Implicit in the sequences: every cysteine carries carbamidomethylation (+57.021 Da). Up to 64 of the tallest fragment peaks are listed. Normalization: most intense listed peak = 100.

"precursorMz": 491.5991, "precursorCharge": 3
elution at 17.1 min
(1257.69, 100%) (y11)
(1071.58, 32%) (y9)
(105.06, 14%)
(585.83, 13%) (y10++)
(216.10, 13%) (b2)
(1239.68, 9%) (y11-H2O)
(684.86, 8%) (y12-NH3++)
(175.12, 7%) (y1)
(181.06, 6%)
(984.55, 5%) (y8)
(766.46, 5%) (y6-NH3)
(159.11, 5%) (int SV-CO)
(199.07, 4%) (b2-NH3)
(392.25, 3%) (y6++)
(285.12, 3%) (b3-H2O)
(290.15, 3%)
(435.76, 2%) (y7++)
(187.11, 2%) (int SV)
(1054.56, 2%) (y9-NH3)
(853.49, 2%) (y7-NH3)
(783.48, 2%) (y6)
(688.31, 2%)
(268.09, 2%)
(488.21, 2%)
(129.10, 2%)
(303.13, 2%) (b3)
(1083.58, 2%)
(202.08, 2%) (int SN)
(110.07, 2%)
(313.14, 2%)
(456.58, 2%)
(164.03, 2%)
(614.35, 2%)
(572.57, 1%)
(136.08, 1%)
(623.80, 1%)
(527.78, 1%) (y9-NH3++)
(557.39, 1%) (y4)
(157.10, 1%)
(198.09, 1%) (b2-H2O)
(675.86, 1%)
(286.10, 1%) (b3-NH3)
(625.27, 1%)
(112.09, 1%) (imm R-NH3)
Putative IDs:
  SQSVSNSPEIIRR 99%
PTMs: none | Precursor mass error: +0.8 ppm | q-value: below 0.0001 | Organism: Sordaria macrospora | Precursor neutral mass: 1471.775 Da | Stretches of unproven order: S1-Q2, P8-E9, I10-R12

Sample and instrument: Source organism: Sordaria macrospora. Conditions of this sample: strain: R19027 (wild type); genotype: wild type; genome: PRJNA391581; material: mycelium; time: 7 days; medium: BMM liquid medium; method: trypsin digestion, pH 8. Digestion enzyme: trypsin.